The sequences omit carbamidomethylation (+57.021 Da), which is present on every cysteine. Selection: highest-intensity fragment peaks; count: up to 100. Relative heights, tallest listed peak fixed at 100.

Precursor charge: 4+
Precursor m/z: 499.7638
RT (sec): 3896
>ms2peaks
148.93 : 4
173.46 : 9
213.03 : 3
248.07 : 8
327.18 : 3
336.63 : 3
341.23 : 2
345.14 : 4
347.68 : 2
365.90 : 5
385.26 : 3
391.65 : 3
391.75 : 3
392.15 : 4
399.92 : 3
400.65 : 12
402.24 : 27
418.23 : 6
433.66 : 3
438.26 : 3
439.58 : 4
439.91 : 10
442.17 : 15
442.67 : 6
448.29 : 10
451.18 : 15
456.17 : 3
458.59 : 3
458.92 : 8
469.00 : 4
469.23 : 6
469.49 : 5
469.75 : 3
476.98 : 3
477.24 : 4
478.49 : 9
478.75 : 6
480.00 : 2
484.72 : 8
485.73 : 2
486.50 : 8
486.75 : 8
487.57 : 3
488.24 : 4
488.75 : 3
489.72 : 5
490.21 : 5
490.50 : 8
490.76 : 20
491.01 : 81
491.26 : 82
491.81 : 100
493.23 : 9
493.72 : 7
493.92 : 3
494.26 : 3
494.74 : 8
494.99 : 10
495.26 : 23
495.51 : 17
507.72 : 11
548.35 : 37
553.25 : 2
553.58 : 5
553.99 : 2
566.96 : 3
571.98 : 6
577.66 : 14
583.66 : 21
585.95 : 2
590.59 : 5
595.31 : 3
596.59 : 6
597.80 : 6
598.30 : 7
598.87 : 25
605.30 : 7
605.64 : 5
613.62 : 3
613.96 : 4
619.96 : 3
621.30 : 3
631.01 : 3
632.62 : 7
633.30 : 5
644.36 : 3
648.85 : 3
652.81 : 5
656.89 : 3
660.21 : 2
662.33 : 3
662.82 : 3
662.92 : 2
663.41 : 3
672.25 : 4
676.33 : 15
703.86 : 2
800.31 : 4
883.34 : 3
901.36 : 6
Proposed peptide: SCAHSEQTLSLTPAKPIR (0.99)
Modifications: only the fixed ones | Formula: C84H142N26O28S | Theoretical neutral mass: 1995.0208 Da | Intensity explained: 39% | Bond coverage: 10 of 17 | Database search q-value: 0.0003 | Protein match: HECT domain E3 ubiquitin protein ligase 4 (Hectd4, E9Q2E4) | Residues: 3681-3698
Fragment matches: 248.07 [b2]; 336.63 [b6(2+)]; 341.23 [y6(2+)]; 345.14 [int. SEQ]; 365.90 [y10(3+)]; 385.26 [y3]; 391.65 [b7-H2O(2+)]; 391.75 [y7(2+)]; 392.15 [b7-NH3(2+)]; 400.65 [b7(2+)]; 442.17 [b8-H2O(2+)]; 442.67 [b8-NH3(2+)]; 448.29 [y8(2+)]; 451.18 [b8(2+)]; 456.17 [b4]; 491.81 [y9(2+)]; 495.26 [prec-H2O(4+)]; 495.51 [prec-NH3(4+)]; 507.72 [b9(2+)]; 548.35 [y10(2+)]; 583.66 [y16(3+)]; 598.87 [y11(2+)]; 672.25 [b6]; 800.31 [b7]; 883.34 [b8-H2O]; 901.36 [b8]

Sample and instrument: The sample derives from Mus musculus. Experimental condition: run type: fraction series; strain: C57BL/6; material: cerebellum; extract: synaptosome fraction; treatment: DSSO cross-linking; fraction: SCX fraction 19. Proteolytic enzyme: trypsin. The spectra come from LTQ Orbitrap Elite, and fragmentation was by CID.